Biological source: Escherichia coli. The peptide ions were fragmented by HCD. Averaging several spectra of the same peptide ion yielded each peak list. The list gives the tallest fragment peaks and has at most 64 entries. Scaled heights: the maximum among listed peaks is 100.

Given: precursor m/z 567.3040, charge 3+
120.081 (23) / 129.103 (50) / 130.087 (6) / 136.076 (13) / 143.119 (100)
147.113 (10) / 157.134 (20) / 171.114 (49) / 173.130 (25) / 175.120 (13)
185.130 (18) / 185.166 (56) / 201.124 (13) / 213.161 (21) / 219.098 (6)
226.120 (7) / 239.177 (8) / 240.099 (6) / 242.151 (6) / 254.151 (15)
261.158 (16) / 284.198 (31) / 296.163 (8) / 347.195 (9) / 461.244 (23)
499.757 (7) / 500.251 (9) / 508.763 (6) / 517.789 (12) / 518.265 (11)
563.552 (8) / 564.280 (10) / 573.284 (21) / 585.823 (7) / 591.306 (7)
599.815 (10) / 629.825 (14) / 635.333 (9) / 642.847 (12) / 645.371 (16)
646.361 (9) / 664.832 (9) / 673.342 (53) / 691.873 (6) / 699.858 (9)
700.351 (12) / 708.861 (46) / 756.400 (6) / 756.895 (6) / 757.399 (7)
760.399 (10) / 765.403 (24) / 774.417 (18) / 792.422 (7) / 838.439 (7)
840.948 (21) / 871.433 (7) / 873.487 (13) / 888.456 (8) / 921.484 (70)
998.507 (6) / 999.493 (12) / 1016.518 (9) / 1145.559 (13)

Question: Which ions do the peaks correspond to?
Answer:
- y2, 219.098
- y3, 347.195
- y6, 646.361
- y7, 760.399
- y8, 888.456
- y9, 1016.518
- y9++, 508.763
- y10, 1145.559
- y10++, 573.284
- y11++, 629.825
- y12++, 673.342
- y13++, 708.861
- y14++, 765.403
- b2, 171.114
- b3, 284.198
- y5-H2O, 500.251
- y8-NH3, 871.433
- y9-H2O, 998.507
- y9-NH3, 999.493
- y9-H2O++, 499.757
- y10-H2O++, 564.280
- y12-NH3++, 664.832
- y13-H2O++, 699.858
- y13-NH3++, 700.351
- y14-H2O++, 756.400
- y14-NH3++, 756.895
- a2, 143.119
- internal LA-CO, 157.134
- internal SI-CO, 173.130
- internal LA, 185.130
- internal SI, 201.124
- y14-NH3++ isotope, 757.399

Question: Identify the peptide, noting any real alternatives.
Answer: GILASIEQQNKGNKAE
Match probability: 99%

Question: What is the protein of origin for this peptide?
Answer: tRNA (cytidine/uridine-2'-O-)-methyltransferase TrmJ (trmJ, P0AE01), residues 231 to 246.

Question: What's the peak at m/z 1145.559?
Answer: The ion at m/z 1145.559 is y10, corresponding to the last 10 residues (EQQNKGNKAE), charge 1+.

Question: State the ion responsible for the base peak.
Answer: m/z 143.119, ion a2, the first 2 residues (GI), charge 1+, minus CO.